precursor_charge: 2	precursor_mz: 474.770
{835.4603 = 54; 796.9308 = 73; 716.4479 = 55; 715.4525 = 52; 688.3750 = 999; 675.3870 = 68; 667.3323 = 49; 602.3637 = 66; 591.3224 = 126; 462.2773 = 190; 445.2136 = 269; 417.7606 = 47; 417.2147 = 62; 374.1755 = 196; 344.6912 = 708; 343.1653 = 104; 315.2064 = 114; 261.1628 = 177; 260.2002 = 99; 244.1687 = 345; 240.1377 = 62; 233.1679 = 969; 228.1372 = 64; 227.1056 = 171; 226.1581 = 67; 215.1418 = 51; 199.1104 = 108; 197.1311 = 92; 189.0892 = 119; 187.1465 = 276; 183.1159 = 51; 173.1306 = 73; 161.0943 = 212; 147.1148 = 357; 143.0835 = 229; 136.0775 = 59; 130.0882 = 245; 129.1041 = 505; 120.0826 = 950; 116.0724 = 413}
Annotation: y6 (688.3750); a2 (233.1679); Imm-F (120.0826); y6^2 (344.6912); y1-H2O (129.1041); y1 (147.1148); y2 (244.1687); internal PEFA (445.2136); y1-NH3 (130.0882); internal FPE (374.1755); y4 (462.2773); b2 (261.1628); internal PE (227.1056); y5 (591.3224); y3 (315.2064); internal PE-CO (199.1104); y2-H2O (226.1581)
Candidate peptides:
1) LFPEFAPK, 0.99
Modified residues: none | Calculated monoisotopic mass: 947.5117 Da | Matched intensity: 73% | Bond coverage: 6 of 7 | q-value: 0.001 | Protein: Peptidyl-prolyl cis-trans isomerase (RAK27_05850, A0AAW9JU83) | Location: 90-97 | Residues the ladder does not order: L1-F2

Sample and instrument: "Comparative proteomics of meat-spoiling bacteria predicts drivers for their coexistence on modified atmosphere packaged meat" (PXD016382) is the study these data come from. The sample: material: bacterial cells; medium: meat simulation medium; time: exponential growth phase. Enzyme: trypsin. Instrument used: Q Exactive HF-X. Fragmentation used: HCD.